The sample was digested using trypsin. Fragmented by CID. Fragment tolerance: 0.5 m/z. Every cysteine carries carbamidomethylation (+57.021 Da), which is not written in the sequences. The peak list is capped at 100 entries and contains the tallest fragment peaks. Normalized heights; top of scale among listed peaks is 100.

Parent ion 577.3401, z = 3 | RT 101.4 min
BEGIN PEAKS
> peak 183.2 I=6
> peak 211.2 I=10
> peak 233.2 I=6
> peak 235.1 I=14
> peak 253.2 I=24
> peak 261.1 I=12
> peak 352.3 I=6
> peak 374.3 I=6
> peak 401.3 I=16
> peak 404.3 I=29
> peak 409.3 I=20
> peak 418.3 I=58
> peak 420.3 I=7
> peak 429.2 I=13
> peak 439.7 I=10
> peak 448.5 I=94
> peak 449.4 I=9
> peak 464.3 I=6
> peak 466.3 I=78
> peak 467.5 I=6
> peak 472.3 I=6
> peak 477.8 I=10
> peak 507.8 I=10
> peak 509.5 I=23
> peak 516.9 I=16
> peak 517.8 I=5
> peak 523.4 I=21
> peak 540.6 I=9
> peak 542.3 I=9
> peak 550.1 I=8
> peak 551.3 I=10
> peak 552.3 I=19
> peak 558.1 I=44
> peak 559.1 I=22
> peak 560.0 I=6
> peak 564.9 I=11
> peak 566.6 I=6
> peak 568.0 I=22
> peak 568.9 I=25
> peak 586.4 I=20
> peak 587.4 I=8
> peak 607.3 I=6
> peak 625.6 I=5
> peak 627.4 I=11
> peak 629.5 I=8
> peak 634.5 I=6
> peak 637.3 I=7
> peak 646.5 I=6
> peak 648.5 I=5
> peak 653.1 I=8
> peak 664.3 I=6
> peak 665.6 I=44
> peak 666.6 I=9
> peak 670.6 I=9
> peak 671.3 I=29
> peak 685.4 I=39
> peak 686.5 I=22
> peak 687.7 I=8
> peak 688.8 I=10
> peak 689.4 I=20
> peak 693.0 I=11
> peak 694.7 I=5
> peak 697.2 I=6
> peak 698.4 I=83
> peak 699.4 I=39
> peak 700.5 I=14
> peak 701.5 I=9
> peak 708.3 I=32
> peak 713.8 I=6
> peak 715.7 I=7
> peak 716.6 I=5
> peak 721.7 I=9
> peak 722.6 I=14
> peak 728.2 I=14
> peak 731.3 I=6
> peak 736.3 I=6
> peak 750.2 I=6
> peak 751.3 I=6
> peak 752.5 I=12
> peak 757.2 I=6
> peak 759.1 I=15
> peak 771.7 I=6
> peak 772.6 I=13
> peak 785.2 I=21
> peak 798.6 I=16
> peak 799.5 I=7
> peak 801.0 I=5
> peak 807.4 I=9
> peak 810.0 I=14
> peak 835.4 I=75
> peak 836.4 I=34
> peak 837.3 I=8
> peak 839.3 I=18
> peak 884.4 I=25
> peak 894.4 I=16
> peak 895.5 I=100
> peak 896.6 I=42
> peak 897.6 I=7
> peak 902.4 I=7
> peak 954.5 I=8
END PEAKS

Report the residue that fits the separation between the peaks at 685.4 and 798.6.
They sit 113.2 apart, and that matches leucine or isoleucine (L/I) (residue mass 113.1).

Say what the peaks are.
472.3 y4; 586.4 y5; 685.4 y6; 798.6 y7; 895.5 y8; 448.5 y8 2+; 516.9 y9 2+; 552.3 y10 2+; 627.4 b5; 698.4 b6; 835.4 b7; 418.3 b7 2+; 523.4 b9 2+; 401.3 y3 or b3; 665.6 y12 2+ or b12 2+; 587.4 y5 isotope; 686.5 y6 isotope; 699.4 b6 isotope; 799.5 y7 isotope; 836.4 b7 isotope; 896.6 y8 isotope

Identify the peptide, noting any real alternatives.
REDLLAHPLVNALLR (confident)

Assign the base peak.
That's y8 at m/z 895.5, in other words the last 8 residues (PLVNALLR), charge 1+.

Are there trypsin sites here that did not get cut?
The chain stayed uncut after R1, which makes 1.

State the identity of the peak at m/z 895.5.
m/z 895.5 corresponds to y8, i.e. the last 8 residues (PLVNALLR), charge 1+.

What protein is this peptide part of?
Ion transport domain-containing protein (A0A8W8JLH0), residues 802 to 816 (other genes whose proteins hold it: 1).